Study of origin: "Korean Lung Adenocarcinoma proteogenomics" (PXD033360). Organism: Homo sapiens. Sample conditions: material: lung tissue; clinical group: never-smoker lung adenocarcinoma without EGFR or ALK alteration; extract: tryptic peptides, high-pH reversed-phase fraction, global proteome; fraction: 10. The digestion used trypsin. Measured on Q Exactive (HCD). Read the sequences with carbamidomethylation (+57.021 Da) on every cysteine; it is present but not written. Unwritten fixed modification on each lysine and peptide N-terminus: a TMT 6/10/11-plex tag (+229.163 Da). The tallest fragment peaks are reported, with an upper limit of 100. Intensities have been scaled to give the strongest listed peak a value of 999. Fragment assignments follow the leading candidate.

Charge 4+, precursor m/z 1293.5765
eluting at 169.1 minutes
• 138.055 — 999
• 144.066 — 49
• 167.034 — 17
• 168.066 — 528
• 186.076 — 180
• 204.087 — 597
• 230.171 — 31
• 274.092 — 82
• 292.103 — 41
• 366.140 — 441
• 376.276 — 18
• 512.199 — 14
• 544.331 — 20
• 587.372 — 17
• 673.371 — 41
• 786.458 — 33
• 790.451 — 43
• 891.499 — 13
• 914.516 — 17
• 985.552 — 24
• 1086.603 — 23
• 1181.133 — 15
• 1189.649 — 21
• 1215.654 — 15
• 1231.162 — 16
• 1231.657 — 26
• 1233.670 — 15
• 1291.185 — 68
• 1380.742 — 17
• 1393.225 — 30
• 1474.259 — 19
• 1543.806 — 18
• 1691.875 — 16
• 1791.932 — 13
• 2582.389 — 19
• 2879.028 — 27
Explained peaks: HexNAc fragment 138.055; HexNAc fragment 144.066; HexNAc-2H2O 168.066; HexNAc-H2O 186.076; HexNAc 204.087; tag ion 230.171; HexHexNAc 366.140; y1 376.276; HexHexNAcFuc 512.199; b3 544.331; y3 587.372; b4 673.371; b5 786.458; b6 914.516; b7 985.552; b8 1086.603; Y0++ 1189.649; b9-H2O 1215.654; b9 1233.670; Y1++ 1291.185; b10 1380.742; b11 1543.806; b13 1791.932
Top hit: SVQEIQATFFYFTPNK, glycosylated (about 2791 Da of glycan, composition uncertain), taking the precursor as the M+2 isotope peak (90%)